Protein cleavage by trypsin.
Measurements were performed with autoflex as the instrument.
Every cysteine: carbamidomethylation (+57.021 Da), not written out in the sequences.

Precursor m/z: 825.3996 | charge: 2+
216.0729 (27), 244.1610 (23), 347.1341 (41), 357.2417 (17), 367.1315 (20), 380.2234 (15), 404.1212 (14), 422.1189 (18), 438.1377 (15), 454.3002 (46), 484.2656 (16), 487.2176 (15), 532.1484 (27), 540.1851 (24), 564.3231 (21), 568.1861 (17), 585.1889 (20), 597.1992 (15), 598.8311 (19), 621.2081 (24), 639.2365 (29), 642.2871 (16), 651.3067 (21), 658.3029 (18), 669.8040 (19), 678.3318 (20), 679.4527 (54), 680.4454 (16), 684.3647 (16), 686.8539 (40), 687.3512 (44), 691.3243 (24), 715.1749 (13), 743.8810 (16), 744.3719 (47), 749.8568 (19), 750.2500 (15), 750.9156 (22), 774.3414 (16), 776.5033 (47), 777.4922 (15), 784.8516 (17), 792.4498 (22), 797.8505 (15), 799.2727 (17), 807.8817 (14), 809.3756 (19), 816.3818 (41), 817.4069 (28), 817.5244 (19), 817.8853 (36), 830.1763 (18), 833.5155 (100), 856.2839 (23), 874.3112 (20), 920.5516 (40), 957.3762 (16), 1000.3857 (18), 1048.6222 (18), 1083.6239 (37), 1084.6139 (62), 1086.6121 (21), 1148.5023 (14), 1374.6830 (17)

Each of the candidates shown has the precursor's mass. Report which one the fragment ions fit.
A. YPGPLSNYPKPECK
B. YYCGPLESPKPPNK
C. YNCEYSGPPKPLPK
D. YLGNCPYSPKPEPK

C
Matching b and y ions: 1 for A, 1 for B, 11 for C and 2 for D.

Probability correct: 99%
Annotated peaks: 244.16: y2 | 404.12: internal NCE | 438.14: b3 | 454.30: y4 | 678.33: y12-NH3^2 | 679.45: y6 | 686.85: y12^2 | 687.35: y12^2 M+1 | 743.88: y13^2 | 776.50: y7 | 799.27: b6-H2O | 816.38: p-H2O^2 | 833.52: y8 | 856.28: b7-H2O | 874.31: b7 | 920.55: y9 | 1083.62: y10